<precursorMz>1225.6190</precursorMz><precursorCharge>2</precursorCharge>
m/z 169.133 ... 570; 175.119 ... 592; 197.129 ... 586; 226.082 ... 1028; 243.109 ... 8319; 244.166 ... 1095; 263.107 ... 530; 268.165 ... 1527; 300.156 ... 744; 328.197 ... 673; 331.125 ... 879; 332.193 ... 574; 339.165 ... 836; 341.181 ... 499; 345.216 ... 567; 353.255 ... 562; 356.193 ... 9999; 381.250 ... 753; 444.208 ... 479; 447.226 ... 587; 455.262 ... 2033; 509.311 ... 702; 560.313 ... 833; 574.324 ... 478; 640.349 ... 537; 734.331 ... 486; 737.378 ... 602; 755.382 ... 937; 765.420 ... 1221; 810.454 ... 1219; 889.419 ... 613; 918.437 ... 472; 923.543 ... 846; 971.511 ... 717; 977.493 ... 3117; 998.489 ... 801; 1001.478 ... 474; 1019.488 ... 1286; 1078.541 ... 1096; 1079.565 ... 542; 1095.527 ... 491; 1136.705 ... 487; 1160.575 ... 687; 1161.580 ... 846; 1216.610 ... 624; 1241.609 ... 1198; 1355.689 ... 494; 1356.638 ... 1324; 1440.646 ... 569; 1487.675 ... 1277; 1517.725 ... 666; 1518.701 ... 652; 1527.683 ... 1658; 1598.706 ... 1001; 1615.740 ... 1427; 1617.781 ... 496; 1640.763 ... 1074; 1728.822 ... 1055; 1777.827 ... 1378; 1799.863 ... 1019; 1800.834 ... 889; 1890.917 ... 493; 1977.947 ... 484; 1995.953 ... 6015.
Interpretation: IGEIFIHLSSEETQEYLENAK
Reliability: probable, 90%
Mods: none | Molecular formula: C109H168N26O38 | Monoisotopic mass: 2449.2013 Da | Cleavages seen: 11 of 20 | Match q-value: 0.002 | Source protein: Prefoldin subunit 4 (PMEA_00000960, A0AAU9VLQ5) | Precursor neutral mass: 2449.223 Da | Order taken from the database: I1-E3, S10-E12, T13-E15, L17-E18, N19-K21
What each peak is: [(300.156, "b3"), (332.193, "y3"), (444.208, "y4-NH3"), (560.313, "b5"), (574.324, "y5"), (737.378, "y6"), (810.454, "b7"), (889.419, "y15++"), (923.543, "b8"), (1019.488, "y17++"), (1095.527, "y9"), (1160.575, "y20-NH3++"), (1216.610, "precursor-H2O++"), (1355.689, "b12"), (1440.646, "y12"), (1527.683, "y13"), (1640.763, "y14"), (1777.827, "y15"), (1890.917, "y16")]
Another precursor seems to contribute: NQLVPVAIQMDYTPDSAVYTPK, charge 2, m/z 1225.62; its peaks: b2 243.109, y2 244.166, y3 345.216, b3 356.193, b4 455.262, y7 765.420, y9 977.493, y10 1078.541, y11 1241.609, y12 1356.638, y13 1487.675, y14 1615.740, y15 1728.822, y16 1799.863

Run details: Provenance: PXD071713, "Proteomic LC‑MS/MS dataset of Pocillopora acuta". The sample was obtained from Pocillopora acuta. Cleaved with trypsin. The peptide ions were fragmented by HCD; the mass spectrometer was Q Exactive HF.